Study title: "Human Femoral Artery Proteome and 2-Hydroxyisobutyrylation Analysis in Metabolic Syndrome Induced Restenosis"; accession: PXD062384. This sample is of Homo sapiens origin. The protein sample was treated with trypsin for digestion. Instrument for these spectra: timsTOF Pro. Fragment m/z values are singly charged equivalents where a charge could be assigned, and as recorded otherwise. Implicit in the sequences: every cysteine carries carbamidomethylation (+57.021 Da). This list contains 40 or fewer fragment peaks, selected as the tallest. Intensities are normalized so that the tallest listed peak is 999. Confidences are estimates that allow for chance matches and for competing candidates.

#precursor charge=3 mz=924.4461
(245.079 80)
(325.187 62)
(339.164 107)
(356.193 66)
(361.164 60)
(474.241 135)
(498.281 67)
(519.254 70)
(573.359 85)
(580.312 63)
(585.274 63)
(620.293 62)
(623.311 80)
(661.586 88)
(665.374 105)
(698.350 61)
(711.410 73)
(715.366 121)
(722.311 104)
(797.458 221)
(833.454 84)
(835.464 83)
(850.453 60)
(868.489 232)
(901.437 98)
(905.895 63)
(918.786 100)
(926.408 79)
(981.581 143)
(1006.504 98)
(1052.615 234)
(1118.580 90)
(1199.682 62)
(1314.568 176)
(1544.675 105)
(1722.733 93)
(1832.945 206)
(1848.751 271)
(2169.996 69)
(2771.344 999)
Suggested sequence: LSDVDRDGMLDD[Dehydrated]EEFALASHLIEAK
Confidence: 5%
Runners-up: LSD[Dehydrated]VDRDGMLDDEEFALASHLIEAK [5%]; LS[Dehydrated]DVDRDGMLDDEEFALASHLIEAK [5%]; LSDVD[Dehydrated]RDGMLDDEEFALASHLIEAK [5%]; something unlisted [80%]
Same sequence; the site is what is uncertain.
Annotation, assuming the first: 573.359 y5 | 797.458 y7 | 868.489 y8 | 981.581 y9 | 1052.615 y10 | 1199.682 y11 | 1314.568 b12 | 722.311 b13 2+ | 918.786 precursor-NH3 3+ | 2771.344 precursor